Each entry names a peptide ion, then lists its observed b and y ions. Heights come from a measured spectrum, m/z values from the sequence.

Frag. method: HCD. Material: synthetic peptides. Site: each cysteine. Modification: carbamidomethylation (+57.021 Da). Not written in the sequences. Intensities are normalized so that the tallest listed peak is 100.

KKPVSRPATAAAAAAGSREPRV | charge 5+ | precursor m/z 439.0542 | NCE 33
BEGIN PEAKS
118.086(21) y1+
129.102(76) b2++
186.124(2) y3++
257.197(21) b2+
274.187(1) y2+
314.842(1) y9+++
322.535(2) b9+++
371.240(44) y3+
400.722(22) y7++
432.774(4) b8++
436.241(65) y8++
443.241(3) y14+++
471.759(100) y9++
483.298(12) b9++
500.283(2) y4+
507.278(92) y10++
518.817(38) b10++
540.350(6) b5+
542.797(57) y11++
554.335(38) b11++
578.315(15) y12++
580.315(4) y18+++
589.854(21) b12++
613.338(3) y19+++
613.834(2) y13++
625.372(8) b13++
748.402(2) y16++
END PEAKS

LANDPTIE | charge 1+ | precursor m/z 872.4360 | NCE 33
BEGIN PEAKS
148.060(6) y1+
185.128(21) b2+
261.145(31) y2+
299.171(11) b3+
362.192(7) y3+
414.198(51) b4+
459.245(100) y4+
511.251(3) b5+
574.272(7) y5+
612.299(22) b6+
725.383(17) b7+
END PEAKS

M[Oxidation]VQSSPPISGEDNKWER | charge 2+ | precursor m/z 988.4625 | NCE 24
BEGIN PEAKS
375.170(25) b3+
714.349(75) y12++
732.379(12) y5+
865.411(25) y15++
1120.502(25) y9+
1427.691(100) y12+
1601.755(12) y14+
END PEAKS

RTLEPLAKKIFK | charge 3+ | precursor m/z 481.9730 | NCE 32
BEGIN PEAKS
147.113(11) y1+
250.645(3) b4++
258.156(2) b2+
294.181(11) y2+
299.171(4) b5++
332.231(2) y5++
367.750(3) y6++
371.240(22) b3+
407.265(7) y3+
472.818(15) y8++
500.283(100) b4+
519.327(9) b9++
535.360(10) y4+
575.869(12) b10++
597.336(9) b5+
649.403(11) b11++
663.455(11) y5+
710.420(14) b6+
734.492(25) y6+
781.457(13) b7+
847.576(7) y7+
909.552(7) b8+
944.629(4) y8+
END PEAKS

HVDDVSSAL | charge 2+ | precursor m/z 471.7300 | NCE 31
BEGIN PEAKS
132.102(73) y1+
203.139(32) y2+
237.135(34) b2+
467.188(100) b4+
566.257(36) b5+
653.289(13) b6+
740.321(21) b7+
811.358(13) b8+
END PEAKS

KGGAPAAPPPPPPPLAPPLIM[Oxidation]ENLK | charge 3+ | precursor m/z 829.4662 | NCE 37
BEGIN PEAKS
147.113(4) y1+
186.124(2) b2+
260.197(2) y2+
277.158(6) b7++
314.182(4) b4+
325.685(88) b8++
374.211(66) b9++
411.235(5) b5+
422.737(38) b10++
471.264(20) b11++
482.272(4) b6+
487.273(4) y8++
503.282(4) y4+
519.790(7) b12++
535.799(11) y9++
553.309(100) b7+
568.317(6) b13++
650.362(12) b8+
676.386(4) y12++
724.913(6) y13++
747.415(12) b9+
763.402(3) y6+
773.439(7) y14++
821.965(2) y15++
844.468(8) b10+
870.492(2) y16++
876.486(1) y7+
941.520(6) b11+
973.539(5) y8+
1038.573(2) b12+
1070.591(21) y9+
1141.629(4) y10+
1351.765(4) y12+
1448.818(5) y13+
1545.871(2) y14+
END PEAKS

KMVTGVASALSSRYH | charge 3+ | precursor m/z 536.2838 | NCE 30
BEGIN PEAKS
156.077(21) y1+
260.143(6) b2+
281.640(1) y4++
308.678(2) b6++
319.140(4) y2+
325.156(12) y5++
344.197(3) b7++
359.211(7) b3+
381.698(24) y6++
387.713(6) b8++
417.217(9) y7++
423.231(2) b9++
460.259(5) b4+
460.733(12) y8++
475.241(4) y3+
496.251(11) y9++
517.280(11) b5+
523.289(2) b11++
545.786(2) y10++
562.273(23) y4+
574.296(11) y11++
616.349(21) b6+
624.820(22) y12++
644.856(6) b13++
649.305(100) y5+
674.354(26) y13++
687.386(15) b7+
726.387(10) b14++
739.875(20) y14++
762.389(42) y6+
774.418(12) b8+
833.426(19) y7+
845.455(28) b9+
920.458(22) y8+
958.539(3) b10+
991.496(15) y9+
1147.585(3) y11+
1248.633(2) y12+
END PEAKS

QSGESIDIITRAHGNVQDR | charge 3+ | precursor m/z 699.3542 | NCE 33
BEGIN PEAKS
175.119(24) y1+
216.098(9) b2+
273.119(1) b3+
413.202(3) y7++
418.204(1) y3+
517.273(1) y4+
526.771(4) y9++
577.295(15) y10++
631.316(1) y5+
633.837(30) y11++
688.337(21) y6+
690.379(61) y12++
747.892(100) y13++
804.434(31) y14++
825.396(5) y7+
839.929(3) b16++
847.950(62) y15++
896.433(5) y8+
903.958(3) b17++
912.472(11) y16++
940.982(53) y17++
984.498(28) y18++
END PEAKS

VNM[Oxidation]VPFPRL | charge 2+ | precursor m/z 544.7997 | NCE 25
BEGIN PEAKS
132.102(5) y1+
214.119(11) b2+
288.203(1) y2+
315.192(1) y5++
361.154(41) b3+
385.256(14) y3+
438.244(5) y7++
460.222(22) b4+
479.252(3) b8++
495.266(10) y8++
532.324(3) y4+
629.377(100) y5+
704.344(2) b6+
728.445(14) y6+
875.481(10) y7+
957.497(1) b8+
989.524(2) y8+
END PEAKS

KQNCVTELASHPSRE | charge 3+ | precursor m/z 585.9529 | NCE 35
BEGIN PEAKS
244.627(1) y4++
257.161(3) b2+
304.162(2) y2+
313.156(12) y5++
356.672(6) y6++
366.179(5) b6++
371.204(2) b3+
391.194(3) y3+
392.191(7) y7++
430.700(2) b7++
448.733(7) y8++
487.242(2) b8++
488.246(100) y4+
513.254(2) y9++
531.234(5) b4+
563.778(7) y10++
613.312(4) y11++
625.305(19) y5+
630.303(5) b5+
634.806(2) b11++
693.328(3) y12++
712.337(31) y6+
731.350(4) b6+
750.349(7) y13++
783.374(26) y7+
814.378(3) y14++
860.393(17) b7+
896.458(10) y8+
973.477(5) b8+
1025.501(5) y9+
1044.514(3) b9+
1126.549(10) y10+
1131.546(5) b10+
1225.617(2) y11+
END PEAKS